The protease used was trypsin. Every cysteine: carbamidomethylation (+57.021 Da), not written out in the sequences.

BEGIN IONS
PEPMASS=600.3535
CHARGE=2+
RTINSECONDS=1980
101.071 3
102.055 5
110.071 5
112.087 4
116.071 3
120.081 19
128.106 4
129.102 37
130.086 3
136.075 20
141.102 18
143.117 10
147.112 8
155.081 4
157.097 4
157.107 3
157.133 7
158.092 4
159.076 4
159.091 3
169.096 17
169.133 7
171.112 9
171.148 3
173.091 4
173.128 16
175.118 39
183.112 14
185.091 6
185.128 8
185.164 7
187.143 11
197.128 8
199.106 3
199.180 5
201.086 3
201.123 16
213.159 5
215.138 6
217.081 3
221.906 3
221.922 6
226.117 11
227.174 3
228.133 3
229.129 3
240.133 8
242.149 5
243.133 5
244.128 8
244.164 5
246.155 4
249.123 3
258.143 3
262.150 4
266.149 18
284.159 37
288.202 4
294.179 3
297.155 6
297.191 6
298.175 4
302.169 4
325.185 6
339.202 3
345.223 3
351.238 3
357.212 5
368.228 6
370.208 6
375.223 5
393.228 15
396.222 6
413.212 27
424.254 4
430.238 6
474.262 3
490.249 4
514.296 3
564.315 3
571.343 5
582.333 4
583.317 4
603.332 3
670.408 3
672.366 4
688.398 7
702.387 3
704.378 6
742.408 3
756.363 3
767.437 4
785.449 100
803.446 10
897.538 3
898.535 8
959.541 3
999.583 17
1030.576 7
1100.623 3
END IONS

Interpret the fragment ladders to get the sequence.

The 2+ precursor ion, m/z 600.3535, has neutral mass 1198.692 Da.

y ladder (C-terminus first), start = water + proton (19.018):
y1 175.118: +156.100 = R
y2 246.155: +71.037 = A
y3 345.223: +99.068 = V
y4 474.262: +129.039 = perhaps E
y6 688.398: +214.136 = perhaps L/I + T (order unknown)
y7 785.449: +97.051 = P
y8 898.535: +113.086 = L/I
y9 999.583: +101.048 = T
y10 1100.623: +101.040 = T
Last y ion to whole peptide (MH+): 99.08 = V

b series | from N-terminus | start H+ (1.007):
b2 201.123: +200.116 = perhaps L/I + S, or T + V (order unknown)
b3 302.169: +101.046 = T

Putting the steps together: VTTLP[214.136 Da][129.039 Da]VAR. This is not a full sequence. Any L could be I.

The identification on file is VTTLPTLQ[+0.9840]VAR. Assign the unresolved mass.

Gap 214.136 -> TL (214.132)
Gap 129.039 -> Q[+0.9840] (129.043)
Whole peptide: calculated 1198.692 Da, measured 1198.692.

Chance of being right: 99%
Fragment annotation: [(785.45, "y7"), (175.12, "y1"), (284.16, "b3-H2O"), (999.58, "y9"), (201.12, "b2"), (173.13, "a2"), (393.23, "y7++"), (183.11, "b2-H2O"), (898.54, "y8"), (688.40, "y6"), (302.17, "b3"), (246.16, "y2"), (158.09, "y1-NH3"), (767.44, "y7-H2O"), (112.09, "R-NH3 immonium"), (1100.62, "y10"), (345.22, "y3"), (157.11, "y1-H2O"), (294.18, "y5++"), (229.13, "y2-NH3"), (474.26, "y4")]